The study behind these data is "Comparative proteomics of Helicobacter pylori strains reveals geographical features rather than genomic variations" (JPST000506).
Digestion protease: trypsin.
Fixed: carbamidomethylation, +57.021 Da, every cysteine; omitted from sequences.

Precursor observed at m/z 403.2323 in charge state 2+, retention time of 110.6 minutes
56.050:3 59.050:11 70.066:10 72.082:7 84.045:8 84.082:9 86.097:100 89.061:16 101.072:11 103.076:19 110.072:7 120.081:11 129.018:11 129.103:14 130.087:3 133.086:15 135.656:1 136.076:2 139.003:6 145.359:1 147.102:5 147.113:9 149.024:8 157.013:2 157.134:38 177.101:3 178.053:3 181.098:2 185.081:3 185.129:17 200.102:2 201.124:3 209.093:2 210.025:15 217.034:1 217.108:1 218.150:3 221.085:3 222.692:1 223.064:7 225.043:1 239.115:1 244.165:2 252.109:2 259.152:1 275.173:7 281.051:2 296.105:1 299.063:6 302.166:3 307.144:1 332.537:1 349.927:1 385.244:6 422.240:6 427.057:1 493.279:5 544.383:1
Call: LAQAFGAK 50%; or IAQAFGAK 50%
Leucine and isoleucine cannot be told apart here.
Precursor neutral mass: 804.450 Da
Annotation for the first candidate: 147.113 = y1+ | 218.150 = y2+ | 275.173 = y3+ | 422.240 = y4+ | 493.279 = y5+ | 185.129 = b2+ | 129.103 = y1-H2O+ | 130.087 = y1-NH3+ | 201.124 = y2-NH3+ | 157.134 = a2+ | 200.102 = internal AQ | 84.045 = Imm-Q-NH3 | 84.082 = Imm-K-NH3 | 86.097 = Imm-L/I | 101.072 = Imm-Q | 120.081 = Imm-F